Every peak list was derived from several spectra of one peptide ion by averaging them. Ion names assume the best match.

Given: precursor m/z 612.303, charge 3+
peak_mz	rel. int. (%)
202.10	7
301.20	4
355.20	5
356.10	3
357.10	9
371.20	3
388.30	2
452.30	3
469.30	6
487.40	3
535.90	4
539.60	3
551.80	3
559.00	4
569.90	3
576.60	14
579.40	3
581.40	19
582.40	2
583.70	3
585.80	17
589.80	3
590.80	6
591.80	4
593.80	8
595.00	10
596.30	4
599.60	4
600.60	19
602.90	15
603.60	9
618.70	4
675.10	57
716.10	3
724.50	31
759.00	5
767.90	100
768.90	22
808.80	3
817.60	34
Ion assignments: 767.90 [y14++], 675.10 [y12++], 817.60 [y15++], 724.50 [y13++], 600.60 [b6 or b12++], 202.10 [b2], 469.30 [b5-H2O], 301.20 [b3], 569.90 [y10++], 487.40 [b5], 371.20 [b4-NH3], 388.30 [b4]
Assignment: SNVSVLPDDSDATHLHK (good)
Mods: none
Formula: C77H123N23O29
Calculated mass: 1833.8857 Da
Bond coverage: 5 of 16
Organism: Schizosaccharomyces pombe
Stretches of unproven order: S1-N2, L6-P7, D8-K17

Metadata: The sample was prepared from Schizosaccharomyces pombe. Note that fragmentation was by CID. The fragment scans are low resolution (about ±0.5 m/z).